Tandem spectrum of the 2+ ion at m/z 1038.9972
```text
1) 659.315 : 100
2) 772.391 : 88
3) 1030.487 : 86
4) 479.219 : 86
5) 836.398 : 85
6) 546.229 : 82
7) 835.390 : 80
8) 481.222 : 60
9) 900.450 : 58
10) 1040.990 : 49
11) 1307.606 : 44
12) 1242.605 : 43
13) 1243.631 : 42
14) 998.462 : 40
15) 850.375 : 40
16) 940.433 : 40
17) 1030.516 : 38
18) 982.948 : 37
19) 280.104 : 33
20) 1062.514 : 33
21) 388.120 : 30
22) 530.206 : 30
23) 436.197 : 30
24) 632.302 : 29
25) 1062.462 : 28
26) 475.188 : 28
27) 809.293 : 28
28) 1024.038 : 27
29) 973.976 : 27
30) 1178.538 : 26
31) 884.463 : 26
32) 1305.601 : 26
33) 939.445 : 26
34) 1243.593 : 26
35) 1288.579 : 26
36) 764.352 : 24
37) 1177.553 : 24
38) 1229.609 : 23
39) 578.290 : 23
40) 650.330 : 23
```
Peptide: ISC(+57.02)NALLQDNIADAVTC(+57.02)AK
ID confidence: near certain, 99%
Also possible: n/a
Modifications: carbamidomethylation on C3 and carbamidomethylation on C17; Theoretical neutral mass: 2075.9980 Da; Precursor error: -8.7 ppm; Bond coverage: 10 of 18; Neutral mass: 2075.980 Da; Specificity: one end was not made by the enzyme
Ion assignments: b4 (475.19) | y4 (479.22) | b5 (546.23) | y5 (578.29) | y6-NH3 (632.30) | b6 (659.32) | y7 (764.35) | b7 (772.39) | y8 (835.39) | y8 iso1 (836.40) | b8 (900.45) | b9-NH3 (998.46) | prec-NH3²⁺ (1030.49) | y10 (1062.51) | y11 (1177.55) | b11 (1242.61) | y12-NH3 (1288.58) | y12 (1305.60)

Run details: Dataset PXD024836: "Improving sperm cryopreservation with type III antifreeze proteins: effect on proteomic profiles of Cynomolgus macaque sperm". Conditions of this sample: organism: Macaca fascicularis; material: sperm. The peptides come from proteins digested with trypsin. The peptides were measured on timsTOF Pro.